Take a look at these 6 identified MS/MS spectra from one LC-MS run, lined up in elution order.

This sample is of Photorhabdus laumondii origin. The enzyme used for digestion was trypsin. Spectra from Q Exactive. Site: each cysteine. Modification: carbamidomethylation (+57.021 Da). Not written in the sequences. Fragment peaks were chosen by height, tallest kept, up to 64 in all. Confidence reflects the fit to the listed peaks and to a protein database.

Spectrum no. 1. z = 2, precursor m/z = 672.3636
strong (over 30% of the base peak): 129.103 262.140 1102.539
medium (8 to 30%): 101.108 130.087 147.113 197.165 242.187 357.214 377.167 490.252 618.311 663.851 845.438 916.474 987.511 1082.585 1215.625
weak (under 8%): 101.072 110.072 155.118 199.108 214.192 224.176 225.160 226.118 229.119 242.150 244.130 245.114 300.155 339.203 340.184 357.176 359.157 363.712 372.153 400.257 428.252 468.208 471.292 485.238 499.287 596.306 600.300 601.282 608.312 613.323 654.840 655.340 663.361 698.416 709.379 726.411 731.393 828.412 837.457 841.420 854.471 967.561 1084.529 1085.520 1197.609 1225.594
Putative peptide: KLDAANLQLDDK
ID confidence: almost certain
Ions assigned:
101.072: imm Q
101.108: a1
129.103: y1-H2O
130.087: y1-NH3
147.113: y1
214.192: a2
224.176: b2-H2O
225.160: b2-NH3
229.119: LD internal
242.150: LQ internal
242.187: b2
244.130: y2-H2O
245.114: y2-NH3
262.140: y2
300.155: LDA internal
339.203: b3-H2O
340.184: b3-NH3
357.176: QLD internal
357.214: b3
359.157: y3-H2O
363.712: b7²⁺
372.153: DAAN internal
377.167: y3
400.257: a4
428.252: b4
471.292: a5
490.252: y4
499.287: b5
596.306: b6-NH3
600.300: y5-H2O
601.282: y5-NH3
608.312: y11²⁺
618.311: y5
663.361: p-H2O²⁺
663.851: p-NH3²⁺
698.416: a7
726.411: b7
731.393: y6
828.412: y7-NH3
845.438: y7
854.471: b8
916.474: y8
967.561: b9
987.511: y9
1082.585: b10
1084.529: y10-H2O
1085.520: y10-NH3
1102.539: y10
1197.609: b11
1215.625: y11

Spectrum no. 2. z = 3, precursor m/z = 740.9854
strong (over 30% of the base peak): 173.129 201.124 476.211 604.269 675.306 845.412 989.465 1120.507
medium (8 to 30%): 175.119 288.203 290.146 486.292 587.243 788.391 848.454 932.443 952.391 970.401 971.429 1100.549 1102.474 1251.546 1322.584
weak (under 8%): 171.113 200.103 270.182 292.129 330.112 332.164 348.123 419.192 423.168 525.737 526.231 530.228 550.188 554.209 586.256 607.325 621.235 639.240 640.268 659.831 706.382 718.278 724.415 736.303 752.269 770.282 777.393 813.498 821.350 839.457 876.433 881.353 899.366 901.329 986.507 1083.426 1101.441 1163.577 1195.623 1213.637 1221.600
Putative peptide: TVMSEMGYAMMGSGIAQGEDR
ID confidence: almost certain
Ions assigned:
171.113: GI internal
173.129: a2
175.119: y1
200.103: AQ internal
201.124: b2
290.146: y2
292.129: GYA internal
330.112: MSE-H2O internal
332.164: b3
348.123: MSE internal
419.192: b4
423.168: MGYA internal
476.211: y4
530.228: b5-H2O
586.256: y5-H2O
587.243: y5-NH3
604.269: y5
675.306: y6
736.303: b7
788.391: y7
845.412: y8
881.353: b8-H2O
899.366: b8
932.443: y9
952.391: b9-H2O
970.401: b9
989.465: y10
1083.426: b10-H2O
1101.441: b10
1120.507: y11
1251.546: y12
1322.584: y13

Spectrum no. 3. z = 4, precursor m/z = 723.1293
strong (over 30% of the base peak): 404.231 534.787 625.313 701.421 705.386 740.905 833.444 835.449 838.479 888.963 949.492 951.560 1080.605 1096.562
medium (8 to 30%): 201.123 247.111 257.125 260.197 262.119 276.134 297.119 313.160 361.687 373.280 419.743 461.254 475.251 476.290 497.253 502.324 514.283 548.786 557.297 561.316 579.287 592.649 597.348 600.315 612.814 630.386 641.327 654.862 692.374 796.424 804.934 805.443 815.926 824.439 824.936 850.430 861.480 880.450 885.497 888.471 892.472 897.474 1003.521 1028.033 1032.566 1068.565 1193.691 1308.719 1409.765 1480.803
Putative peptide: VM[Oxidation]IHQPLGGFQGQATDIEIHAQEILK
ID confidence: almost certain
Ions assigned:
247.111: b2
257.125: GQA internal
260.197: y2
262.119: GGF internal
276.134: FQ internal
313.160: b5²⁺
361.687: b6²⁺
373.280: y3
419.743: y7²⁺
475.251: b9²⁺
476.290: y8²⁺
497.253: b4
502.324: y4
548.786: b10²⁺
561.316: b5-CH4SO
597.348: y10²⁺
600.315: PLGGFQ internal
612.814: b11²⁺
625.313: b5
630.386: y5
641.327: b12²⁺
654.862: y11²⁺
701.421: y6
705.386: y12²⁺
740.905: y13²⁺
796.424: y14-NH3²⁺
804.934: y14²⁺
805.443: y14²⁺ 13C
824.439: y15-H2O²⁺
824.936: y15-NH3²⁺
833.444: y15²⁺
835.449: b7
838.479: y7
885.497: b9-CH4SO
888.471: y16-H2O²⁺
888.963: y16-NH3²⁺
892.472: b8
897.474: y16²⁺
949.492: b9
951.560: y8
1028.033: y19²⁺
1032.566: b10-CH4SO
1068.565: a10
1080.605: y9
1096.562: b10
1193.691: y10
1308.719: y11
1409.765: y12
1480.803: y13

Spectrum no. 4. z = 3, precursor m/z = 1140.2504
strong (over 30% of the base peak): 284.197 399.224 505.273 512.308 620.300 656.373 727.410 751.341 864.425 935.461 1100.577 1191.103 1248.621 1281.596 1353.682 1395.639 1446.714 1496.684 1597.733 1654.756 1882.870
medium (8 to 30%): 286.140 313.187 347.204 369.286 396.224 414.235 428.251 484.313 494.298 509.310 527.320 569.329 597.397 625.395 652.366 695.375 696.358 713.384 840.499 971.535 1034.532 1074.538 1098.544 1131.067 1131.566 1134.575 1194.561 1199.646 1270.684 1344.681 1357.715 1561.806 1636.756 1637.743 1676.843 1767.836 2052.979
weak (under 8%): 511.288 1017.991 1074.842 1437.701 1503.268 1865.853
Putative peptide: VVNTLGEPIDGKGPVEHDGFSAVEMIAPGVIDR
ID confidence: almost certain
Ions assigned:
286.140: IDG internal
313.187: b3
396.224: b4-H2O
414.235: b4
428.251: VNTL internal
509.310: b5-H2O
511.288: PIDGK internal
527.320: b5
656.373: y6
695.375: b7-H2O
696.358: b7-NH3
713.384: b7
727.410: y7
840.499: y8
971.535: y9
1098.544: y21²⁺
1100.577: y10
1134.575: p-NH3³⁺
1191.103: y23²⁺
1199.646: y11
1248.621: y24²⁺
1270.684: y12
1344.681: y26-H2O²⁺
1353.682: y26²⁺
1357.715: y13
1437.701: y28-H2O²⁺
1446.714: y28²⁺
1503.268: y29²⁺
1561.806: y15
1676.843: y16
Probably mixed in: IIGIDLGTTNSCVAIMDGTTAR/2 at m/z 1140.07, with b3 284.197, y3 347.204, y5 505.273, b5 512.308, y6 620.300, b6 625.395, y7 751.341, y8 864.425, y9 935.461, y10 1034.532, y11 1194.561, y12 1281.596, y13 1395.639, y14 1496.684, y15 1597.733, y16 1654.756, y17 1767.836, y18 1882.870, y20 2052.979

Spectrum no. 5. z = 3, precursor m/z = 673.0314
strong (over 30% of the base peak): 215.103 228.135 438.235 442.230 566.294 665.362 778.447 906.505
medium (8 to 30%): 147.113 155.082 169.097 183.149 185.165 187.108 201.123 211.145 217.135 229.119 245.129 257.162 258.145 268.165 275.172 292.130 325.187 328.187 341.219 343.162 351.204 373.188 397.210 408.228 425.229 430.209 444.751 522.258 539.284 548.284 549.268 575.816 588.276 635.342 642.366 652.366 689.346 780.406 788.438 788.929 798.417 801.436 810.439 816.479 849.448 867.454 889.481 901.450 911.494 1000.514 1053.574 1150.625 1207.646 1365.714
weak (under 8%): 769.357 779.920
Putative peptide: VDLNPIGTGPFQLVQYQK
ID confidence: almost certain
Ions assigned:
147.113: y1
155.082: GP internal
183.149: PI-CO internal
187.108: a2
201.123: DL-CO internal
211.145: PI internal
215.103: b2
217.135: PF-CO internal
228.135: LN internal
229.119: DL internal
245.129: PF internal
257.162: y2-H2O
258.145: y2-NH3
268.165: PIG internal
275.172: y2
292.130: QY internal
325.187: LNP internal
328.187: b3
341.219: QLV internal
343.162: DLN internal
373.188: PFQ internal
430.209: GPFQ internal
438.235: y3
442.230: b4
522.258: b5-NH3
539.284: b5
548.284: y4-H2O
549.268: y4-NH3
566.294: y4
575.816: y9²⁺
635.342: b6-NH3
652.366: b6
665.362: y5
778.447: y6
779.920: y14-NH3²⁺
788.438: y14²⁺
788.929: y14²⁺ 13C
810.439: b8
849.448: b9-H2O
867.454: b9
889.481: y7-NH3
906.505: y7
1053.574: y8
1150.625: y9
1207.646: y10
1365.714: y12

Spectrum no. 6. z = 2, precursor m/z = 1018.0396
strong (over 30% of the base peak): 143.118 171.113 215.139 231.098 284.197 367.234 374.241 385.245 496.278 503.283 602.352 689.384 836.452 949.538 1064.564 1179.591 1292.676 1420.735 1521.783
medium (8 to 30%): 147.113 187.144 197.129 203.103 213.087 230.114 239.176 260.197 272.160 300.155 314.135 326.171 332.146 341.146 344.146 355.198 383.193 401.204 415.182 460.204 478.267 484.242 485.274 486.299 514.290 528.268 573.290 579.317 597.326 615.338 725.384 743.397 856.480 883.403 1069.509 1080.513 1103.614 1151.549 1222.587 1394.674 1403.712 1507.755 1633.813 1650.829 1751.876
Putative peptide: GLLTETQLDDIFSVENLK
ID confidence: almost certain
Ions assigned:
143.118: a2
147.113: y1
171.113: b2
187.144: LT-CO internal
197.129: LT-H2O internal
203.103: TE-CO internal
213.087: TE-H2O internal
215.139: LT internal
230.114: TQ internal
231.098: TE internal
260.197: y2
284.197: b3
314.135: TET-H2O internal
332.146: TET internal
344.146: LDD internal
367.234: b4-H2O
374.241: y3
385.245: b4
460.204: TETQ internal
485.274: y4-H2O
486.299: a5
496.278: b5-H2O
503.283: y4
514.290: b5
597.326: b6-H2O
602.352: y5
615.338: b6
689.384: y6
725.384: b7-H2O
743.397: b7
836.452: y7
856.480: b8
949.538: y8
1064.564: y9
1069.509: b10-NH3
1179.591: y10
1292.676: y11
1403.712: y12-NH3
1420.735: y12
1521.783: y13
1633.813: y14-NH3
1650.829: y14
1751.876: y15
Probably mixed in: LADDLLTAAASENELFWR/2 at m/z 1018.01, with b3 300.155, b4 415.182, b5 528.268, y8 1080.513, y9 1151.549, y10 1222.587, y12 1394.674, y13 1507.755